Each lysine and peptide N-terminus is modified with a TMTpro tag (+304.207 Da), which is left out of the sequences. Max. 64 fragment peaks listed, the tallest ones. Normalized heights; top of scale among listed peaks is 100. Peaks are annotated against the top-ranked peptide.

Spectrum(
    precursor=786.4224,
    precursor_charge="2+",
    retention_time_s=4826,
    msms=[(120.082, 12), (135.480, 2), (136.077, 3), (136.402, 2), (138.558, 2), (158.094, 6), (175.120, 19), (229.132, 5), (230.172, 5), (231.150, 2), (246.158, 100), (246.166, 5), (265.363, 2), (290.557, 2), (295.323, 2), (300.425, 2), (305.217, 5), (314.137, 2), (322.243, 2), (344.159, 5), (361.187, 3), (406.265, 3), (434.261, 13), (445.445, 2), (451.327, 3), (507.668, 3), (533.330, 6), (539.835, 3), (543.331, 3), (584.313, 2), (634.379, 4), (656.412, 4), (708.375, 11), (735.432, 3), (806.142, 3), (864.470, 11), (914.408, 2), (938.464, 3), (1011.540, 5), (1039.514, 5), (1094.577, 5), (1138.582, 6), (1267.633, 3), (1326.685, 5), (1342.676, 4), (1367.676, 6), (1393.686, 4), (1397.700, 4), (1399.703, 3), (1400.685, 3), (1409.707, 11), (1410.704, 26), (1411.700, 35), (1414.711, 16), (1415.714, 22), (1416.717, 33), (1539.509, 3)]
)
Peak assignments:
| m/z | ion |
|---|---|
| 175.120 | y1 |
| 246.158 | y2 |
| 361.187 | y3 |
| 708.375 | y6 |
| 938.464 | y8 |
| 1039.514 | y9 |
| 1138.582 | y10 |
| 434.261 | b1 |
| 533.330 | b2 |
| 634.379 | b3 |
| 735.432 | b4 |
| 864.470 | b5 |
| 1011.540 | b6 |
| 1326.685 | b9 |
| 158.094 | y1-NH3 |
| 229.132 | y2-NH3 |
| 344.159 | y3-NH3 |
| 1094.577 | b7-H2O |
| 406.265 | a1 |
| 120.082 | imm. F |
| 305.217 | cleaved tag |
Candidates:
- EVTTEFTVDAR (prob. 0.99)
Elemental formula: C62[13C]7H111N15[15N]2O24; Theoretical neutral mass: 1570.8163 Da; Precursor error: +8.8 ppm; Explained intensity: 51%; Cleavages seen: 9 of 10; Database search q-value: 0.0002; Protein: Filamin-C (Flnc, Q8VHX6); Protein's organism: Mus musculus; Measured neutral mass: 1570.830 Da; Residues the ladder does not order: T7-V8

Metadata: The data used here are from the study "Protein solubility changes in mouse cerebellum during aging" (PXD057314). Sample organism: Mus musculus. Conditions of this sample: run type: fraction series; material: cerebellum; fraction: 42. Enzyme used for proteolysis: trypsin. Fragment spectra were generated by HCD and measured on Orbitrap Exploris 480.